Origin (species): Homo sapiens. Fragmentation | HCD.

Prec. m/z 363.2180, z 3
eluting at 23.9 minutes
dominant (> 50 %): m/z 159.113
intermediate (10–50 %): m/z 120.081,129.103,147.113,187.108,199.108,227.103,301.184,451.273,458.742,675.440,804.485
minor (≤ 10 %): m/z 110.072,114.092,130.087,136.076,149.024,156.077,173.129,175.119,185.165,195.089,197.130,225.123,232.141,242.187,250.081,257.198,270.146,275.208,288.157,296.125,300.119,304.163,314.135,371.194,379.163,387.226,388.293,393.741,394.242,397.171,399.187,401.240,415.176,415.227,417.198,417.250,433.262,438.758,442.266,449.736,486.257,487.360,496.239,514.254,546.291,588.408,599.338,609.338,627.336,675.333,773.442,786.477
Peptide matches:
1. SVPESTVLKK | 99%
Modified residues: none
Formula: C48H86N12O16
Monoisotopic mass: 1086.6285 Da
Precursor error: +3.4 ppm
Share of listed intensity explained: 73%
Cleavages seen: 8 of 9
Protein: tRNA (guanine-N(7)-)-methyltransferase non-catalytic subunit WDR4 (WDR4, P57081)
Location: 326-335
Observed mass: 1086.632 Da
Fragment matches: a2 (159.11), y1-H2O (129.10), y8²⁺ (451.27), y6 (675.44), internal-PE-CO (199.11), y7 (804.49), internal-PE (227.10), b2 (187.11), y1 (147.11), y8³⁺ (301.18), y3 (388.29), y2 (275.21), y1-NH3 (130.09), internal-LK (242.19), internal-STV-H2O (270.15), internal-PES (314.14), internal-STV (288.16), internal-PESTV (514.25), internal-STVL (401.24), y5 (588.41), y8-H2O²⁺ (442.27), internal-PES-H2O (296.13), y7-H2O (786.48), y4 (487.36), y2-H2O (257.20), internal-VP (197.13), y7-H2O²⁺ (393.74), internal-ESTV (417.20), internal-PESTVL (627.34)